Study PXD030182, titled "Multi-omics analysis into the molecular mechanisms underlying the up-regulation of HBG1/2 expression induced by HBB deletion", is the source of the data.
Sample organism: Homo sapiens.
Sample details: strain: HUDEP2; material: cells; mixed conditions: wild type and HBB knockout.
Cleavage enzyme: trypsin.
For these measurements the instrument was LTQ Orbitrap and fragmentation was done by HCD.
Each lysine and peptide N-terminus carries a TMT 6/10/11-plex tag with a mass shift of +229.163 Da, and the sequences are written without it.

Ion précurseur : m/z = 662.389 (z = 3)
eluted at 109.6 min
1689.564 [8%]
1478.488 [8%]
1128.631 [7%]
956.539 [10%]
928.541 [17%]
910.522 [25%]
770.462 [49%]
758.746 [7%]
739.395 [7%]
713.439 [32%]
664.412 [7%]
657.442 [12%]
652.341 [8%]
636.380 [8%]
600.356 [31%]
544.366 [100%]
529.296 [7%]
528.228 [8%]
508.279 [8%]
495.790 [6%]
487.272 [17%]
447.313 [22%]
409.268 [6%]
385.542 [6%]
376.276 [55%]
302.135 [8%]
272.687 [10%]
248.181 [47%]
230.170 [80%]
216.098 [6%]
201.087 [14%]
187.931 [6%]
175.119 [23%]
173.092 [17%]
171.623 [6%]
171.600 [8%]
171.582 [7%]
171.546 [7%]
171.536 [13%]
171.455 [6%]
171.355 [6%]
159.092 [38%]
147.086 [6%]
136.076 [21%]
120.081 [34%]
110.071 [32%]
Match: EQLLGWTAEALPAK
Probability correct: 99%
Competing matches: nothing close
Modified residues: only the fixed ones | Elemental formula: C86[13C]8H151N19[15N]2O25 | Bonds covered: 9 of 13 | Species: Homo sapiens | Observed mass: 1984.145 Da | Residues the ladder does not order: E1-Q2, T7-A8, E9-L11
Peak annotations: 376.276 y1 +K; 447.313 y2 +A; 544.366 y3 +P; 272.687 y3++; 487.272 b2 +EQ; 600.356 b3 +L; 713.439 b4 +L; 770.462 b5 +G; 956.539 b6 +W; 1128.631 b8 +TA; 928.541 a6; 173.092 int(TA); 201.087 int(AE); 302.135 int(TAE); 159.092 imm. W; 230.170 whole tag